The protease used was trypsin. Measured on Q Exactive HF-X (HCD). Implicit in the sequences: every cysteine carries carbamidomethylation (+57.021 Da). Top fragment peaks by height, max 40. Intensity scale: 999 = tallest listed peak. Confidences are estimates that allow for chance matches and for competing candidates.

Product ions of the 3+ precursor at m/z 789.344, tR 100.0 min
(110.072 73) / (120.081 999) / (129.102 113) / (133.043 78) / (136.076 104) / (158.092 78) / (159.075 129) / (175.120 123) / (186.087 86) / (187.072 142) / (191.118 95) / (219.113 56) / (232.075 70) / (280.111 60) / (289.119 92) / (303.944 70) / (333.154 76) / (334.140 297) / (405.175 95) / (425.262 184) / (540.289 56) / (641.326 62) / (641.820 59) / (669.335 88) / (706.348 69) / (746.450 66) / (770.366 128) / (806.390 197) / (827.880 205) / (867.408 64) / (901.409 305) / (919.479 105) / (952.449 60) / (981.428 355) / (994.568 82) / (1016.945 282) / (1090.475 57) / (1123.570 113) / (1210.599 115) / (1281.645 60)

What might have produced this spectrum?
1. N[+0.9840]AFACFDEEASGFIHEDHLR, probability 98%

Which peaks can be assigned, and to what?
110.072 [Imm-H], 120.081 [Imm-F], 133.043 [Imm-C(cam)], 158.092 [y1-NH3], 159.075 [a2], 175.120 [y1], 187.072 [b2], 191.118 [int(AF-CO)], 219.113 [int(AF)], 232.075 [int(AC)], 334.140 [b3], 405.175 [b4], 425.262 [y3], 540.289 [y4], 641.326 [y11^2+], 669.335 [y5], 770.366 [y13^2+], 806.390 [y6], 827.880 [y14^2+], 901.409 [y15^2+], 919.479 [y7], 981.428 [y16^2+], 1016.945 [y17^2+], 1090.475 [y18^2+], 1123.570 [y9], 1210.599 [y10], 1281.645 [y11]

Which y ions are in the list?
y1, y3, y4, y5, y6, y7, y9, y10, y11, y13, y14, y15, y16, y17 and y18.

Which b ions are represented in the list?
b2, b3 and b4.

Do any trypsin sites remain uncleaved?
It has none.

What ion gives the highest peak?
mz=120.081; ion=Imm-F; description=the immonium ion of phenylalanine